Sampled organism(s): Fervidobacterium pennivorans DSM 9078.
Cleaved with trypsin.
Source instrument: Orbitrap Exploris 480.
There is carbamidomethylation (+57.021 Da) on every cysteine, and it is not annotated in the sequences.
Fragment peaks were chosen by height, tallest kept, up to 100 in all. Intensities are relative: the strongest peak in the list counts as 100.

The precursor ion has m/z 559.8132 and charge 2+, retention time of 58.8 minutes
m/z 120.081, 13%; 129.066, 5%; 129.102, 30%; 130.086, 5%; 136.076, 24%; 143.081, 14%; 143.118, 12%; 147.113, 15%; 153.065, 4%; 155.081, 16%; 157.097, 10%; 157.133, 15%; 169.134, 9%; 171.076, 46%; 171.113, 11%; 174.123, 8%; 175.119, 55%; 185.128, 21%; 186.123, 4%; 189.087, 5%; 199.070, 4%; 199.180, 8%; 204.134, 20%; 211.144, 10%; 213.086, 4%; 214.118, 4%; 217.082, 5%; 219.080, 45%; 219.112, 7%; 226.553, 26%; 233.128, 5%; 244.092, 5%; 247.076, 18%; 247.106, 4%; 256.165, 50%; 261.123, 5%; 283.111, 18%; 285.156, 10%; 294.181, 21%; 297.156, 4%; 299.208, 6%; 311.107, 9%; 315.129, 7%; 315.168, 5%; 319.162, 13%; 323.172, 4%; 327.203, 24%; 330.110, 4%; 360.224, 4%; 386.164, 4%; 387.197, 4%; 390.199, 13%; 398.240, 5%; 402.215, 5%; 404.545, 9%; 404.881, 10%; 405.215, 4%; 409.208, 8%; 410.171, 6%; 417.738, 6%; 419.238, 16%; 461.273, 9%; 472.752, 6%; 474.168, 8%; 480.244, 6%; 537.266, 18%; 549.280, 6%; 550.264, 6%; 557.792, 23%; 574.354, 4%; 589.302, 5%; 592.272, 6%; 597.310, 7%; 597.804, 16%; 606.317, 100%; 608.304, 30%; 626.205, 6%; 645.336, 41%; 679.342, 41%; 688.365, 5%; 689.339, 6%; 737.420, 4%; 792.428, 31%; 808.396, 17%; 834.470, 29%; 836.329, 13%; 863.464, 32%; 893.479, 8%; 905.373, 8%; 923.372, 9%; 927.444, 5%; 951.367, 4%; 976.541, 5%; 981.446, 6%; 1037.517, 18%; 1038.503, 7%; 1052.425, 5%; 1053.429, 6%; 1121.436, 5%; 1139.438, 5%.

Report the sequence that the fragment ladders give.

Precursor m/z = 559.8132, charge = 2+, neutral mass = 1117.612 Da.

y-ion series, C-terminus onward, starting at 19.018 (water plus a proton):
y1 147.113: +128.095 = K
y2 294.181: +147.068 = F
y3 409.208: +115.027 = D
y4 480.244: +71.036 = A
y5 537.266: +57.022 = G
y6 608.304: +71.038 = A
y7 679.342: +71.038 = A
y8 792.428: +113.086 = L/I
y9 863.464: +71.036 = A
y10 976.541: +113.077 = L/I
Last y -> MH+ (whole peptide): 142.08 = perhaps A + A

b ions read from the N-terminal end; the starting point is a proton (1.007):
b2 143.081: +142.074 = perhaps A + A
b3 256.165: +113.084 = L/I
b4 327.203: +71.038 = A

Sequence with mass gaps: (142.074 Da)LALAAGADFK. L stands for leucine or isoleucine, which have the same mass.

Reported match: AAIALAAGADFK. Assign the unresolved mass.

Gap 142.074 -> AA (142.074)
The whole peptide comes to 1117.613 Da, against 1117.612 measured.

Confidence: firm, 99%
Peak labels: 256.165 (b3) | 679.342 (y7) | 863.464 (y9) | 792.428 (y8) | 608.304 (y6) | 129.102 (y1-H2O) | 327.203 (b4) | 294.181 (y2) | 537.266 (y5) | 147.113 (y1) | 143.081 (b2) | 120.081 (imm F) | 409.208 (y3) | 315.129 (internal AGAD) | 299.208 (a4) | 480.244 (y4) | 130.086 (y1-NH3) | 244.092 (internal GAD) | 976.541 (y10)
Probably co-isolated: M[+15.9949]YYPEPFR [z=2] - 175.119 (y1) | 311.107 (b2) | 419.238 (y3) | 474.168 (b3) | 645.336 (y5) | 808.396 (y6)